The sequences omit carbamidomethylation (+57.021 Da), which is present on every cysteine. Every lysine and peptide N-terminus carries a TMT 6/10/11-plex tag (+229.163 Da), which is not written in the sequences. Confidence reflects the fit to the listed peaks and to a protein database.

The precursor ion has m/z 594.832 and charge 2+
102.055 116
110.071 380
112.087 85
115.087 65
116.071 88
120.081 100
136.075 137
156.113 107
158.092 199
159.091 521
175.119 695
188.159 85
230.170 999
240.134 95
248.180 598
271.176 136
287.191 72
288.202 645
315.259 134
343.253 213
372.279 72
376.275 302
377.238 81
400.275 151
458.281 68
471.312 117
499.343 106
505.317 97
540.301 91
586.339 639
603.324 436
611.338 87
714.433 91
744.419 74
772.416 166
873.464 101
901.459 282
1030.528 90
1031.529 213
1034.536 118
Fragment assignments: {"175.119": "y1 +R", "288.202": "y2 +L", "603.324": "y4 +WE", "343.253": "b1 +L", "471.312": "b2 +Q", "586.339": "b3 +D", "772.416": "b4 +W", "901.459": "b5 +E", "158.092": "y1-NH3", "271.176": "y2-NH3", "315.259": "a1", "744.419": "a4", "873.464": "a5", "102.055": "E immonium", "112.087": "R-NH3 immonium", "159.091": "W immonium", "230.170": "intact tag"}
Best match: LQDWELR
Estimated confidence: firm
Modified residues: only the fixed ones | Monoisotopic mass: 1187.6502 Da | Explained intensity: 63% | Bond coverage: 6 of 6 | From protein: Tyrosine-protein kinase Fer (Fer, P70451) | Protein positions: 17-23 | Organism: Mus musculus | Precursor neutral mass: 1187.649 Da

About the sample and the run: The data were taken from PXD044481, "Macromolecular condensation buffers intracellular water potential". Sample: Mus musculus. Sample details: material: primary lung fibroblasts; tmt channels: control, hypoosmotic, hyperosmotic, low temperature, high temperature (duplicates) mixed in one run. Proteolysis was carried out with trypsin. These are HCD spectra acquired on Q Exactive.